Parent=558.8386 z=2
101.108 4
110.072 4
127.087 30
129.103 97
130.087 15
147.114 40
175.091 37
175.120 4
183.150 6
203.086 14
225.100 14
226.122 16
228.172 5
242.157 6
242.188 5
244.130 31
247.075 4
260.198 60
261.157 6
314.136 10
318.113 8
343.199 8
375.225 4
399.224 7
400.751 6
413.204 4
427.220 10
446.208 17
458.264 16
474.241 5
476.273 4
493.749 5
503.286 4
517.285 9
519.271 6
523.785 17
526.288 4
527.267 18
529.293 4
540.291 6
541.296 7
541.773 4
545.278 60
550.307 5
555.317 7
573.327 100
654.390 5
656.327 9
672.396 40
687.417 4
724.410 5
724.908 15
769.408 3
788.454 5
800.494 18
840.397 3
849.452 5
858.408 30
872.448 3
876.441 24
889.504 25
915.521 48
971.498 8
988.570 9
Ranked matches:
1) KVTTALLENK, fairly high, 90%
PTMs: none; Formula: C49H89N13O16; Monoisotopic mass: 1115.6550 Da; Matched intensity: 24%; Bond coverage: 6 of 9; Protein match: UPF0251 protein DEACI_1021 (DEACI_1021, A0A8S0W262); Protein positions: 77-86; Protein's organism: Acididesulfobacillus acetoxydans; Measured neutral mass: 1115.663 Da
Assignments:
a1 101.108
y1-H2O 129.103
y1-NH3 130.087
y1 147.114
b2 228.172
y2-NH3 244.130
y2 261.157
y4 503.286
y7 788.454
y8 889.504
y9 988.570
Probable co-eluting peptide: AMDKVPTDIK, charge 2, m/z 559.30; its peaks: b2 203.086, y2 260.198, b3 318.113, y3 375.225, b4 446.208, y4 476.273, b5 545.278, y5 573.327, y6 672.396, y7 800.494, b8 858.408, y8 915.521

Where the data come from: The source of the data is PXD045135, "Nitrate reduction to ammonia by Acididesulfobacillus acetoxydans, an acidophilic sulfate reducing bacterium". In terms of species, the sample is from Acididesulfobacillus acetoxydans. Recorded for this sample: strain: DSM 29876; material: cells; medium: anoxic basal medium with glycerol and yeast extract; time: mid-exponential phase; treatment: nitrate as electron acceptor (20 mM nitrate). The sample was digested using trypsin. Instrument used: Orbitrap Exploris 480. Fragmentation used: HCD.